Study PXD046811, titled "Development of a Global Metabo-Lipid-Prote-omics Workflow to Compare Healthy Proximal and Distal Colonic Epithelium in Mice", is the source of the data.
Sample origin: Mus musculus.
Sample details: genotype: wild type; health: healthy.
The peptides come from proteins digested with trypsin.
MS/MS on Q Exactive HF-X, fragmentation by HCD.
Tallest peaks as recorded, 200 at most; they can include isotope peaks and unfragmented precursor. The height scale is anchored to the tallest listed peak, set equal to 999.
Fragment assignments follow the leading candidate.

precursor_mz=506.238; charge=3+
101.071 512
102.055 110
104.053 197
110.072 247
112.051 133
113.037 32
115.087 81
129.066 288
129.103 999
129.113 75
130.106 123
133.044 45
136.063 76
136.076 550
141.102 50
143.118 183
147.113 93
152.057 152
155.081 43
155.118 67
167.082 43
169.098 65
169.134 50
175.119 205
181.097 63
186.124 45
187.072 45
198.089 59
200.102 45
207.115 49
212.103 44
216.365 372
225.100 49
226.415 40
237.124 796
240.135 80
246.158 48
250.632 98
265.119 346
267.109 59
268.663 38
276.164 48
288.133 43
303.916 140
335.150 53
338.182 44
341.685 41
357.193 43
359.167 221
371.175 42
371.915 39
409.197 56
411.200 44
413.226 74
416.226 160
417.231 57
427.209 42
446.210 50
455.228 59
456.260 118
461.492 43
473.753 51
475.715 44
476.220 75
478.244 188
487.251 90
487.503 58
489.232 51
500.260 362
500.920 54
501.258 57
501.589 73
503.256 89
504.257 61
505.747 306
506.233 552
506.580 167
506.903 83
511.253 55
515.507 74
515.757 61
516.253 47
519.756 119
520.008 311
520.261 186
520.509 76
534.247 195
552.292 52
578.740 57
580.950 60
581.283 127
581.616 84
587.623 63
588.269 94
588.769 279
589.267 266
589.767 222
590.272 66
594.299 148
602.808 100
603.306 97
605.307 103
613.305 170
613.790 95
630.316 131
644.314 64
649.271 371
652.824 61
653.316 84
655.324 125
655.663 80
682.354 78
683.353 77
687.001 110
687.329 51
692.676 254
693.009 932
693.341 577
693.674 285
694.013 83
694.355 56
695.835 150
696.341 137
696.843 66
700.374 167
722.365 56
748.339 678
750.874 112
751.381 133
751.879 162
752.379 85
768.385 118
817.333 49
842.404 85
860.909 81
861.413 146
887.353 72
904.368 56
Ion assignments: immonium Y at 136.08, immonium Q at 101.07, y4 at 500.26, immonium H at 110.07, y1 at 175.12, immonium M at 104.05, y6 at 700.37, immonium E at 102.06, y4^2+ at 250.63, y6-18 at 682.35, immonium R at 129.11, y3 at 413.23, b7-17 at 887.35, y10^3+ at 409.20, b7 at 904.37, y3^2+ at 207.12, b6 at 817.33, y2 at 276.16, y6-18^2+ at 341.69
Match: YQHEQMSISHTR (prob. 0.90)
Modified residues: none
Backbone bonds with an ion: 7 of 11
Protein: Thyroid hormone receptor interactor 11 (Trip11, B2RY51)
Residues: 942-953
Species: Mus musculus
Neutral mass: 1515.692 Da
Order taken from the database: Y1-Q2, H3-M6